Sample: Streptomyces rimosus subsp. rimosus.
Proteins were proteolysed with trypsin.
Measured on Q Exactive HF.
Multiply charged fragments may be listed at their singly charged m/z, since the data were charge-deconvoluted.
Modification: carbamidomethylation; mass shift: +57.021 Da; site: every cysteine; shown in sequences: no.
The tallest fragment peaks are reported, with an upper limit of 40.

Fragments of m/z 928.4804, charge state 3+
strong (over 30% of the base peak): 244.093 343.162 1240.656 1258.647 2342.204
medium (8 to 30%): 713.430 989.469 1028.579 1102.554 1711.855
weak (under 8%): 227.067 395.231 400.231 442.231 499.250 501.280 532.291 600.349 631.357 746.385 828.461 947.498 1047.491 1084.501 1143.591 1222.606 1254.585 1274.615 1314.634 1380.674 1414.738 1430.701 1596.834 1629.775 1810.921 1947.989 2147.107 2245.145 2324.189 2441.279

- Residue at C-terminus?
  R (arginine).

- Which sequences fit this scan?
  DQVVPPTVHVDGGEIPDSLDLVTGAPR
Estimated confidence: 99%

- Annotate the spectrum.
  y4 400.23
y5 501.28
y6 600.35
y7 713.43
y8 828.46
y10 1028.58
y12 1240.66
y16 1596.83
y17 1711.86
y18 1810.92
y19 1947.99
y22 2245.15
y23 2342.20
y24 2441.28
b2 244.09
b3 343.16
b4 442.23
b14 1430.70
y23-18 2324.19
b2-17 227.07
internal VPPT 395.23
internal PPTVH 532.29
internal PPTVHV 631.36

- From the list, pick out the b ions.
  b2, b3, b4 and b14.

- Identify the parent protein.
  Actinorhodin polyketide putative beta-ketoacyl synthase 2 (SRIMR7_02400, A0ABY3YSM7), residues 369 to 395.

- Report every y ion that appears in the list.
  y4, y5, y6, y7, y8, y10, y12, y16, y17, y18, y19, y22, y23 and y24.

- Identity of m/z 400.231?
  m/z 400.231, ion y4, the last 4 residues (GAPR), charge 1+.